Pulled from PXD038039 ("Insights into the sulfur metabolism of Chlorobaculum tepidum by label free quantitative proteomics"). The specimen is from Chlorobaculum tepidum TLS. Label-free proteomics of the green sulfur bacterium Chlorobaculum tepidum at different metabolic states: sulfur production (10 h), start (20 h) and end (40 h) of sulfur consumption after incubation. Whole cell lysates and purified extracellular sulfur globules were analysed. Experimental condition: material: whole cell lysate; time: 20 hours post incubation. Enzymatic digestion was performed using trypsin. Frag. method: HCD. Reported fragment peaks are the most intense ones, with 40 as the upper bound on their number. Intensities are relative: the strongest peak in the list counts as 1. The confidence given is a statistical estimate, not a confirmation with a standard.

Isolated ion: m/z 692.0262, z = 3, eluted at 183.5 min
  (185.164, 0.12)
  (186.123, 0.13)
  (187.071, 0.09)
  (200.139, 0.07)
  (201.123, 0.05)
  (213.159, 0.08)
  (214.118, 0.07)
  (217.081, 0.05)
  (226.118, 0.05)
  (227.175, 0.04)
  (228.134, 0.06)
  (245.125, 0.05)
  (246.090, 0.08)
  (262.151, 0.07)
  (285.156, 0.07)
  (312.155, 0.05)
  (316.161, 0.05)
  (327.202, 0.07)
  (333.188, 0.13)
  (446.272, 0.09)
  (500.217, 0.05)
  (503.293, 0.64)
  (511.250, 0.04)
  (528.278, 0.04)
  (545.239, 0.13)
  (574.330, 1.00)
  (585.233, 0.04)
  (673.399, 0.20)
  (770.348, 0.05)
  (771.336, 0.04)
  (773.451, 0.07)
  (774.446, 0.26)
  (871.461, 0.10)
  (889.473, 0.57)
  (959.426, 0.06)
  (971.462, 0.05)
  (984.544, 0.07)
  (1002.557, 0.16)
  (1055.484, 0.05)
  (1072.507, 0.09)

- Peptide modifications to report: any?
  None.

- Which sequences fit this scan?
  GEMNLGSVGNLLDTVAGIASR
Probability: 99%

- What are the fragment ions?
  {"b2": 187.071, "int(NL-28)": 200.139, "int(TV)": 201.123, "int(DT)": 217.081, "int(LL)": 227.175, "int(NL)": 228.134, "y2-17": 245.125, "int(MN)": 246.090, "y2": 262.151, "int(NLG)": 285.156, "y3-17": 316.161, "y3": 333.188, "y4": 446.272, "y5": 503.293, "b5": 545.239, "y6": 574.330, "b6-17": 585.233, "y7": 673.399, "b8-18": 770.348, "b8-17": 771.336, "y8": 774.446, "y9-18": 871.461, "y9": 889.473, "b10": 959.426, "y10-18": 984.544, "y10": 1002.557, "b11-17": 1055.484, "b11": 1072.507}